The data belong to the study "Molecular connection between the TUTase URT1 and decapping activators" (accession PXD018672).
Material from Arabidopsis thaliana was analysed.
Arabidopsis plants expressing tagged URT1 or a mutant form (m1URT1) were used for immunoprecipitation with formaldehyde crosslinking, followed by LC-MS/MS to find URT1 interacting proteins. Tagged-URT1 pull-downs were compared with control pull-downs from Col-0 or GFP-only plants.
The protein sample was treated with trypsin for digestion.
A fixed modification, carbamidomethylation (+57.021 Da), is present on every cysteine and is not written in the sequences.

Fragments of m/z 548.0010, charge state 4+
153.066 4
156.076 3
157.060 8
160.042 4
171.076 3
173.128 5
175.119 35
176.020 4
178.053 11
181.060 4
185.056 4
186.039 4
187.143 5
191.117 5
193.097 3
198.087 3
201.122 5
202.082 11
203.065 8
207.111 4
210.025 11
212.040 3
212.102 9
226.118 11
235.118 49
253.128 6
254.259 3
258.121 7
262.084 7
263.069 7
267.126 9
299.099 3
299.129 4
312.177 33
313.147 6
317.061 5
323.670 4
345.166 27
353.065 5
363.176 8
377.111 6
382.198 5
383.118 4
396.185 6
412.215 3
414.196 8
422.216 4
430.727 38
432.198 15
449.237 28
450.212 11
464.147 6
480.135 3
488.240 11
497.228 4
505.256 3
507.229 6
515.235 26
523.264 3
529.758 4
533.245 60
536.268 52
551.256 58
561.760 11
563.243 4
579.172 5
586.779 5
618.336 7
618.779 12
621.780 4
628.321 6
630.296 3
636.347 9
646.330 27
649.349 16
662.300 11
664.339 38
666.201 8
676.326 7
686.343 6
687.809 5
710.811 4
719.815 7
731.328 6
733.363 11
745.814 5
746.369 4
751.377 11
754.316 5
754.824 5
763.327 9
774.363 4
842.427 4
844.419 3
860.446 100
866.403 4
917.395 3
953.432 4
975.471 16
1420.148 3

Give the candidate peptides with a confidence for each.
1. HPQSTLSN[+0.9840]SNM[+15.9949]DPNLSHHR: 99%

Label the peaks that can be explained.
y7 860.446 | b5-H2O 533.245 | b5 551.256 | y4 536.268 | b2 235.118 | b6 664.339 | y7++ 430.727 | y1 175.119 | y2 312.177 | y3 449.237 | b6-H2O 646.330 | b3-H2O 345.166 | y8 975.471 | y5 649.349 | b4-H2O 432.198 | y10++ 618.779 | b4 450.212 | b7-H2O 733.363 | y11++ 662.300 | internal SN 202.082 | b7 751.377 | y9++ 561.760 | y8++ 488.240 | internal PQ 226.118 | y13++ 763.327 | b5-H2O++ 267.126 | internal PN 212.102 | a6 636.347 | internal SN[+0.9840] 203.065 | internal PQST 414.196 | b3 363.176 | y12++ 719.815 | internal M[+15.9949]D 263.069 | internal NM[+15.9949] 262.084 | internal NM[+15.9949]D 377.111 | y13-CH4SO++ 731.328 | internal N[+0.9840]SNM[+15.9949] 464.147 | y10-CH4SO++ 586.779 | y13-H2O++ iso1 754.824 | internal LS 201.122 | y13-H2O++ 754.316 | internal LS-CO 173.128 | y6++ 382.198 | y12-CH4SO++ 687.809 | internal SN[+0.9840]-H2O 185.056 | y7-H2O 842.427 | b9 953.432 | y6-NH3 746.369 | b8 866.403 | y9-CH4SO++ 529.758 | y7-NH3++ 422.216 | y12-H2O++ 710.811 | b6-H2O++ 323.670 | a5 523.264 | y11-CH4SO++ 630.296 | internal PNLS 412.215

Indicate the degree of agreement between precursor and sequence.
Against the calculated m/z of 548.0002, the error is +1.5 ppm.

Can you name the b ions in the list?
b2, b3, b4, b5, b6, b7, b8 and b9.